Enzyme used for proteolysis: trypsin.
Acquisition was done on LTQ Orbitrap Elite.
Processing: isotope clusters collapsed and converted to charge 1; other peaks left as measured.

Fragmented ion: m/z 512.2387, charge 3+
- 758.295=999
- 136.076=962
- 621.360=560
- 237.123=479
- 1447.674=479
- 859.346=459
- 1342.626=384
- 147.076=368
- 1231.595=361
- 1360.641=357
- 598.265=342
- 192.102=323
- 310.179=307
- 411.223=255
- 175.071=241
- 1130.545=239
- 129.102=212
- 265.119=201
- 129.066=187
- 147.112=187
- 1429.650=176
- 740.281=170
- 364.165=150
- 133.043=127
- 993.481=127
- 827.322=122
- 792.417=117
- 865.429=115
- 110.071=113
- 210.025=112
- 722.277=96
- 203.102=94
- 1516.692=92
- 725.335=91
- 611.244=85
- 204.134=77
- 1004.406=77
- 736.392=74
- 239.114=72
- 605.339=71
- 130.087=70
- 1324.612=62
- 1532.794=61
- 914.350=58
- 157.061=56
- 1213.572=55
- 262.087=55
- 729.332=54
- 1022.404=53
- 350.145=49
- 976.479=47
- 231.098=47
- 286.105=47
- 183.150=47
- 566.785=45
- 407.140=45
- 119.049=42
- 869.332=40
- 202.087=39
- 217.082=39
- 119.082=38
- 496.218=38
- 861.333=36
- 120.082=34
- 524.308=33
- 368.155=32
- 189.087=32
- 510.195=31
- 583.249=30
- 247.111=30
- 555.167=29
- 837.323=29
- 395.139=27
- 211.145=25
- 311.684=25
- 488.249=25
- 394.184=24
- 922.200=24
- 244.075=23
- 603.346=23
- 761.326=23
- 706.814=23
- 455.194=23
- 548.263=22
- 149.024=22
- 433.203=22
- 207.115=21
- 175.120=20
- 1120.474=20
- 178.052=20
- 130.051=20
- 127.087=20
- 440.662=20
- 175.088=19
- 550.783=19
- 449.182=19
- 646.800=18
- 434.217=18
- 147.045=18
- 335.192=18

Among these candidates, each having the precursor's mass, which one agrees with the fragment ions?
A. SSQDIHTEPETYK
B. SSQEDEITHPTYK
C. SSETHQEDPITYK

Choice C, SSETHQEDPITYK.

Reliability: 99%
Matched peaks:
mz,ion
110.071,imm. H
129.102,y1-H2O
130.087,y1-NH3
136.076,imm. Y
147.076,a2
147.112,y1
157.061,b2-H2O
175.071,b2
183.150,int(PI-CO)
189.087,int(SE-CO)
203.102,int(ET-CO)
211.145,int(PI)
217.082,int(SE)
231.098,int(ET)
237.123,int(TY-CO)
239.114,int(TH)
265.119,int(TY)
286.105,b3-H2O
310.179,y2
350.145,int(ETH-H2O)
368.155,int(ETH)
411.223,y3
488.249,y8-H2O(2+)
496.218,int(ETHQ)
510.195,int(HQED)
524.308,y4
603.346,y5-H2O
621.360,y5
736.392,y6
865.429,y7
914.350,b8
993.481,y8
1130.545,y9
1213.572,y10-H2O
1231.595,y10
1342.626,y11-H2O
1360.641,y11
1429.650,y12-H2O
1447.674,y12